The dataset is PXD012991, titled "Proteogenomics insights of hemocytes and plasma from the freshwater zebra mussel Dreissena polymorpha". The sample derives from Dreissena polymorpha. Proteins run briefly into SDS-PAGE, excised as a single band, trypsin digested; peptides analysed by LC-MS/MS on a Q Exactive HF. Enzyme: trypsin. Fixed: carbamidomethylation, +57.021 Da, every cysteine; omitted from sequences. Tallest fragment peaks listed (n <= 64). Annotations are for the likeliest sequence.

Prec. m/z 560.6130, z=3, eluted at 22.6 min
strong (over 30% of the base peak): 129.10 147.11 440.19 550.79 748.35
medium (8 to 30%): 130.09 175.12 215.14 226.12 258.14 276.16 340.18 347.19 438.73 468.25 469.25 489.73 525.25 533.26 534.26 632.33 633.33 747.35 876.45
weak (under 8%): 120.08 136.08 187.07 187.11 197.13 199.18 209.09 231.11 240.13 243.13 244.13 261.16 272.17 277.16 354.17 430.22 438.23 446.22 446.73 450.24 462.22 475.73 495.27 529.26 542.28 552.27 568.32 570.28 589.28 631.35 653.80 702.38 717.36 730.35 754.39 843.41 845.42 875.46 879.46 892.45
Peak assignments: 120.08 = Imm-F, 129.10 = y1-H2O, 130.09 = y1-NH3, 147.11 = y1, 244.13 = y2-NH3, 261.16 = y2, 354.17 = b5²⁺, 440.19 = b7²⁺, 489.73 = b8²⁺, 525.25 = b9²⁺, 542.28 = y5-H2O, 552.27 = b4-H2O, 570.28 = b4, 589.28 = b11²⁺, 631.35 = y6, 653.80 = b12²⁺, 702.38 = y7
Best candidate: HREFHGDVAAGELNK
Est. probability: 0.99
Elemental formula: C72H110N24O23; Precursor error: -0.2 ppm
Likely co-fragmented peptide: ELKDVADAEK, charge 2, m/z 559.29; its peaks: 243.13 = b2, 347.19 = y3, 462.22 = y4, 533.26 = y5, 632.33 = y6, 747.35 = y7